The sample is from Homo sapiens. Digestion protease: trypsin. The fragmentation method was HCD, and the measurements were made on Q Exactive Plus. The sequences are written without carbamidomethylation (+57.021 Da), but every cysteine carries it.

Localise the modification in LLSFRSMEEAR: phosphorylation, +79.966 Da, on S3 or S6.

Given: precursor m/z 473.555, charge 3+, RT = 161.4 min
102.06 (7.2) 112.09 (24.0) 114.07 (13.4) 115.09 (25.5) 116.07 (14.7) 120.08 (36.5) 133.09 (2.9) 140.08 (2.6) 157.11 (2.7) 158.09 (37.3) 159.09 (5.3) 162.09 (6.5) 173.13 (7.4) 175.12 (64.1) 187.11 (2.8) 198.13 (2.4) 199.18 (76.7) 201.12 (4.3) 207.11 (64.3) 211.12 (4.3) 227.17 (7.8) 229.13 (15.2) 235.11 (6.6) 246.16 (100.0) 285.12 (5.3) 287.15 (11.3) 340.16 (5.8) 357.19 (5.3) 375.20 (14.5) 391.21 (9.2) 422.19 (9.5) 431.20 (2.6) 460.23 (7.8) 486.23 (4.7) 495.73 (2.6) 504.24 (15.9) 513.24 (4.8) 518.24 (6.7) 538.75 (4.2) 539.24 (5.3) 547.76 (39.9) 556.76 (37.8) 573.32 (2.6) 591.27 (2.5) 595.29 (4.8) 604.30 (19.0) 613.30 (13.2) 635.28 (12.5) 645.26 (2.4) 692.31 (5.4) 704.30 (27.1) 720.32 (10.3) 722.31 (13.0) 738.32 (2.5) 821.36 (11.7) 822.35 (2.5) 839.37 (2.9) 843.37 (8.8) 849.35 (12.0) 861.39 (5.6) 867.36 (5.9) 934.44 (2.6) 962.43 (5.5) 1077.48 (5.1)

With the modification on S3 there is a fit to y8 2+ at 513.24 and y6 at 722.31; with it on S6 there is not. The location is S3: LLS(+79.97)FRSMEEAR.

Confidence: firm
Peak labels:
y1	175.12
y2	246.16
y3	375.20
y4	504.24
y5	635.28
y6	722.31
y8 2+	513.24
b2	227.17
y1-H2O	157.11
y1-NH3	158.09
y2-NH3	229.13
y3-H2O	357.19
y4-H2O	486.23
y6-H2O	704.30
y7-NH3	861.39
y7-NH3 2+	431.20
y9-H3PO4 2+	547.76
y10-H3PO4 2+	604.30
a2	199.18
internal FRS	391.21
imm(E)	102.06
imm(R-NH3)	112.09
imm(F)	120.08